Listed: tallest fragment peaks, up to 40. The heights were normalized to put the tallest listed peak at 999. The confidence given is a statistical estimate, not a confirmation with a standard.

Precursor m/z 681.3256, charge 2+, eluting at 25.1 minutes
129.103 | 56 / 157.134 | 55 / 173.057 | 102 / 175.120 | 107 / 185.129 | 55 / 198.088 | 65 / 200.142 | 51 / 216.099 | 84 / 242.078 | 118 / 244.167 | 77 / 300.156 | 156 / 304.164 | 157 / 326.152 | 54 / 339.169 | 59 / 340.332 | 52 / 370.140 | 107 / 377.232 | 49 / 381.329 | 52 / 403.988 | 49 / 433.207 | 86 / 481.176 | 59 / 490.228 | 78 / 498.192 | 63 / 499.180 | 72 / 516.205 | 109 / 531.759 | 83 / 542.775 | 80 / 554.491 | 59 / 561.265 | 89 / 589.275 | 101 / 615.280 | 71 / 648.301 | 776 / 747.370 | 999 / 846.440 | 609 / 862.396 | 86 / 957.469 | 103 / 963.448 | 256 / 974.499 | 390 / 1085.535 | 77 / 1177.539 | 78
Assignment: DGSQQVVSQEER - very strong
Calculated mass: 1360.6219 Da
Measured neutral mass: 1360.637 Da
Stretches of unproven order: D1-G2, S3-Q4
Peak labels: 173.057 -> b2, 175.120 -> y1, 198.088 -> int(SQ-H2O), 216.099 -> int(SQ), 242.078 -> b3-H2O, 304.164 -> y2, 370.140 -> b4-H2O, 433.207 -> y3, 498.192 -> b5-H2O, 499.180 -> b5-NH3, 516.205 -> b5, 542.775 -> y9-H2O++, 561.265 -> y4, 615.280 -> b6, 648.301 -> y5, 747.370 -> y6, 846.440 -> y7, 957.469 -> y8-NH3, 974.499 -> y8, 1085.535 -> y9-NH3

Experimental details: Digest: trypsin. Instrument: Orbitrap Fusion Lumos (fragmentation by HCD).